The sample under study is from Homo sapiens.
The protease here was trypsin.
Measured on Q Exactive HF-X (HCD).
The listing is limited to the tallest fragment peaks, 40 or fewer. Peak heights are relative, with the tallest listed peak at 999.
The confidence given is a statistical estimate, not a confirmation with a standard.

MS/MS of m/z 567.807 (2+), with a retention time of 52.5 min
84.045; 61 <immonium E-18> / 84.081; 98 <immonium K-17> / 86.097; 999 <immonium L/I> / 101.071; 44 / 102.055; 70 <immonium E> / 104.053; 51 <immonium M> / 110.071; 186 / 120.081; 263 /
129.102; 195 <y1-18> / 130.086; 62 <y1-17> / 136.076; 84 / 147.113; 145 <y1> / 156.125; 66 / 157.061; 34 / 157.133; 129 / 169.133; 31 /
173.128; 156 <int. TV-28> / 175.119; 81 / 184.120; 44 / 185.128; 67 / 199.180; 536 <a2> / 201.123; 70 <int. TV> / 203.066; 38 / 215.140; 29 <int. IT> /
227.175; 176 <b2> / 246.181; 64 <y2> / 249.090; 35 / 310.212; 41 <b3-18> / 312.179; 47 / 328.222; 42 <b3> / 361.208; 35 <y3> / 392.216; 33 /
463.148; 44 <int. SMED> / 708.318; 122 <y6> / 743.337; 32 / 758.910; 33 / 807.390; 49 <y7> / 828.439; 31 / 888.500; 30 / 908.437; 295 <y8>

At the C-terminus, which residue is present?
The residue is lysine (K).

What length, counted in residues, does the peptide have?
Its length is 10 residues.

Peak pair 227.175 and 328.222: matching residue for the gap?
The spacing comes out at 101.047. That corresponds to threonine (T), residue mass 101.048.

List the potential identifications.
IITVSMEDVK
Confidence in the match: very strong
Other contenders: none

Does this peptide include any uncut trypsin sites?
It has none.

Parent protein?
RNA cytosine C(5)-methyltransferase NSUN2 (NSUN2, Q08J23), residues 619 to 628.

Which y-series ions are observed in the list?
y1, y2, y3, y6, y7 and y8.